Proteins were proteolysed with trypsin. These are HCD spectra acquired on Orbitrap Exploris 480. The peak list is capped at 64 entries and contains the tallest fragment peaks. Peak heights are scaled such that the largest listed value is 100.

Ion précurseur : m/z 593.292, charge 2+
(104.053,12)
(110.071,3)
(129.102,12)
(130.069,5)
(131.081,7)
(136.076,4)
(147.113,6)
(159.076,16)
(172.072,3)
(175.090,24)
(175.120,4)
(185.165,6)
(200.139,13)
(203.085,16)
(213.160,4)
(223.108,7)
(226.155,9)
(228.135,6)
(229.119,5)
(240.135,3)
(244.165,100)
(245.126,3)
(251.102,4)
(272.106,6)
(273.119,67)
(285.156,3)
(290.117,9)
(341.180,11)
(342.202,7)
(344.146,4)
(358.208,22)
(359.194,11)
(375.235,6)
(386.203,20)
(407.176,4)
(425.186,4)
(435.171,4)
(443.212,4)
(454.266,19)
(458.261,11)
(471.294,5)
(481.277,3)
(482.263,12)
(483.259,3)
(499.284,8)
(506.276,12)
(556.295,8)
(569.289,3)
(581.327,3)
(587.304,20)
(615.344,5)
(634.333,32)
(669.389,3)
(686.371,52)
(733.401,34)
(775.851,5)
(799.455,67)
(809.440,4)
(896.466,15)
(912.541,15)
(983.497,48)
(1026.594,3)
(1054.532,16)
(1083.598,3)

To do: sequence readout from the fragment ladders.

The uncharged mass of the precursor at m/z 593.292 (2+) is 1184.569 Da.

y ions in order from the C-terminus, measured from water plus a proton (19.018):
y1 175.120: +156.102 = R
y3 375.235: +200.115 = possibly L/I + S, or T + V
y4 506.276: +131.041 = M
y5 634.333: +128.057 = Q
y6 733.401: +99.068 = V
y7 896.466: +163.065 = Y
y8 983.497: +87.031 = S
y9 1054.532: +71.035 = A
Gap between the last y ion and the whole peptide (MH+): 131.04 = M

b-ion ladder, read starting at the N-terminus, from a single proton (1.007):
b2 203.085: +202.078 = possibly A + M, or C + V, or D + S, or T + T
b3 290.117: +87.032 = S

That gives MASYVQM[200.115]R; these steps do not settle the rest.

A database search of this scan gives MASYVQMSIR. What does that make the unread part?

200.115 = SI (calculated 200.116)
The whole peptide comes to 1184.568 Da, against 1184.569 measured.

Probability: 0.99
Matched peaks:
* 983.497 = y8
* 733.401 = y6
* 634.333 = y5
* 175.090 = a2
* 358.208 = y3-NH3
* 203.085 = b2
* 1054.532 = y9
* 896.466 = y7
* 104.053 = M immonium
* 506.276 = y4
* 290.117 = b3
* 272.106 = b3-H2O
* 375.235 = y3
* 136.076 = Y immonium
* 175.120 = y1
* 435.171 = b4-H2O
Likely co-fragmented peptide: TGNILVEVDPK, 2+, precursor 592.83. Ions: y1 147.113, b2 159.076, y2 244.165, b3 273.119, y3 359.194, b4 386.203, y4 458.261, b5 499.284, y5 587.304, y6 686.371, y7 799.455, y8 912.541, y10 1083.598